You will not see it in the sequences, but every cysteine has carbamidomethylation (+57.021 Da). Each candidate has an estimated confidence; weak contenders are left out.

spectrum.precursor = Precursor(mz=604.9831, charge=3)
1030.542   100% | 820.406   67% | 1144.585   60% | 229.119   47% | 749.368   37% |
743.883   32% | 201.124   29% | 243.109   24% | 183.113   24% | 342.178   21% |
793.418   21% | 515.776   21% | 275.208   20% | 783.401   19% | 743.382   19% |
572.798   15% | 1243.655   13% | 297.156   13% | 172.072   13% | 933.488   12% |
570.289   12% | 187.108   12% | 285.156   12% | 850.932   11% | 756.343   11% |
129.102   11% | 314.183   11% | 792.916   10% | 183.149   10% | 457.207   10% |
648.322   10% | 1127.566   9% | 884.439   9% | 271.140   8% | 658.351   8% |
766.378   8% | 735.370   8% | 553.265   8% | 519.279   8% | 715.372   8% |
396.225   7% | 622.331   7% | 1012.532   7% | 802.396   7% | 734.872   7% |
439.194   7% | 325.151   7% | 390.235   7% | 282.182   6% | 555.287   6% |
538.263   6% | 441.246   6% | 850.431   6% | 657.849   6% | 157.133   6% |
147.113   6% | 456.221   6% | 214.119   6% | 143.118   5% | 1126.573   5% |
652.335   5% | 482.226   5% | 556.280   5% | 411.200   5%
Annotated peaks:
129.102 y1-H2O
147.113 y1
172.072 internal GN
187.108 y3-NH3++
201.124 a2
214.119 internal VN
229.119 b2
243.109 internal GNA
271.140 internal VGN
275.208 y2
282.182 internal PLA
285.156 internal NAV
342.178 internal VGNA
390.235 y3
396.225 internal NPLA
482.226 b5-NH3
515.776 y9++
519.279 y4
553.265 b6-NH3
570.289 b6
572.798 y10++
622.331 y11++
648.322 y5
652.335 b7-NH3
657.849 y12++
658.351 y12++ 13C
734.872 y14-NH3++
735.370 y14-NH3++ 13C
743.382 y14++
743.883 y14++ 13C
749.368 y6
766.378 b8-NH3
783.401 b8
792.916 y15++
802.396 y7-H2O
820.406 y7
850.431 y16++
850.932 y16++ 13C
933.488 y8
1012.532 y9-H2O
1030.542 y9
1126.573 y10-H2O
1127.566 y10-NH3
1144.585 y10
1243.655 y11
Top candidate: LDVGNAVNPLATEEDKK
How sure: 0.99
Mods: none
Formula: C77H129N21O29
Calculated monoisotopic mass: 1811.9265 Da
Backbone bonds with an ion: 15 of 16
Precursor neutral mass: 1811.927 Da

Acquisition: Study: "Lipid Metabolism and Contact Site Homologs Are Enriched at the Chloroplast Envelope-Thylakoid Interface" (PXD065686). The sample under study is from Lathyrus oleraceus. The sample: material: chloroplast membrane fraction; extract: sucrose gradient membrane fraction, in-gel tryptic digest. The protease here was trypsin. MS/MS acquired on Orbitrap Eclipse.